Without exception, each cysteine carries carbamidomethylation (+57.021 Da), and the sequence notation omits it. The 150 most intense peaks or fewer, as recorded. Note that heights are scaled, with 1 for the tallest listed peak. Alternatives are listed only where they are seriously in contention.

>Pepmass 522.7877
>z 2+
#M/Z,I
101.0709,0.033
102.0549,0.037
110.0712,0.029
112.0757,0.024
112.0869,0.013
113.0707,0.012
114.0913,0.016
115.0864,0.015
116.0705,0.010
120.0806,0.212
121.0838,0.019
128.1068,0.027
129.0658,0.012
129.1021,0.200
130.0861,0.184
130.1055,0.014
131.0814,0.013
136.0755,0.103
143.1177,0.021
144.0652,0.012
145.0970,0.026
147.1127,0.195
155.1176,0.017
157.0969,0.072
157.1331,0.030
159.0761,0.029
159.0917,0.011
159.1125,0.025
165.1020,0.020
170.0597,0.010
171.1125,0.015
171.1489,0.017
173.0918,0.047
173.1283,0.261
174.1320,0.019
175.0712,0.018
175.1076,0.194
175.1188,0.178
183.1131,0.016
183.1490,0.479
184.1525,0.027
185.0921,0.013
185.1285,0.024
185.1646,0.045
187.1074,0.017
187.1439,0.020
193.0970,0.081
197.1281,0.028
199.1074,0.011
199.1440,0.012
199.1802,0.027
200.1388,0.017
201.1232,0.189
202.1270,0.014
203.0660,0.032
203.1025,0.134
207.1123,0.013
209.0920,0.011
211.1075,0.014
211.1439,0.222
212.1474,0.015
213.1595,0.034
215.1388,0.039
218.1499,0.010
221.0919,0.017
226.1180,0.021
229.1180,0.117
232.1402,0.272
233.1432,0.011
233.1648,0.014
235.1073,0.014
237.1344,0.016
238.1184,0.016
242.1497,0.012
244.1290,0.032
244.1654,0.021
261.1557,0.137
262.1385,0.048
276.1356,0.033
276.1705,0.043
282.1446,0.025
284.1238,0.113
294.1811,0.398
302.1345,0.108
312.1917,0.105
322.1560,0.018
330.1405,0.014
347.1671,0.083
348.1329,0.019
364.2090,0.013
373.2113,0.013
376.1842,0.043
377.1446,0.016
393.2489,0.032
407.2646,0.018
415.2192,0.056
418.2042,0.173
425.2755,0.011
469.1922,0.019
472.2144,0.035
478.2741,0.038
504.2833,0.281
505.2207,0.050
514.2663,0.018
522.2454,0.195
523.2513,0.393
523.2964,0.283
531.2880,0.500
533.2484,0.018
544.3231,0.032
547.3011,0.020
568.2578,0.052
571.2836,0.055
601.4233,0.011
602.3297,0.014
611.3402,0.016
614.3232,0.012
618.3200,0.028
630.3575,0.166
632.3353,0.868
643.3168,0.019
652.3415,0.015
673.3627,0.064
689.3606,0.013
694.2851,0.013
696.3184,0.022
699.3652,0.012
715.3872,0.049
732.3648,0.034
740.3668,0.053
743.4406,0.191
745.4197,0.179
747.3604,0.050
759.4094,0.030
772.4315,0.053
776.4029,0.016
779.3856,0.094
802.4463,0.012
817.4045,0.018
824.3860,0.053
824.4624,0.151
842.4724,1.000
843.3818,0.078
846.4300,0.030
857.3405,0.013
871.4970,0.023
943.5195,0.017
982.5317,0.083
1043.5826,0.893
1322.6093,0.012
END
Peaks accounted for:
175.1188 y1
531.2880 y5
630.3575 y6
743.4406 y7
203.0660 b2
302.1345 b3
415.2192 b4
611.3402 b6
284.1238 b3-H2O
175.0712 a2
112.0869 immonium R-NH3
Suggested sequence: DSVIVPGTTR (0.90)
Modifications: none | Elemental formula: C44H77N13O16 | Calculated monoisotopic mass: 1043.5611 Da | Mass error: -0.3 ppm | Bond coverage: 6 of 9 | Precursor neutral mass: 1043.561 Da

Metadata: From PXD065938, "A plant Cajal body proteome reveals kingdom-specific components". The sample was sourced from Nicotiana benthamiana. Conditions of this sample: material: leaf nuclear fractions and isolated Cajal bodies; extract: fluorescence-activated sorted nuclei and particles, crosslink reversed; method: label-free, Orbitrap Exploris 480, top20 HCD; pooled peak list. Digestion protease: trypsin. These are deconvoluted peaks, so an ion of higher charge, the precursor included, can appear at its 1+ m/z.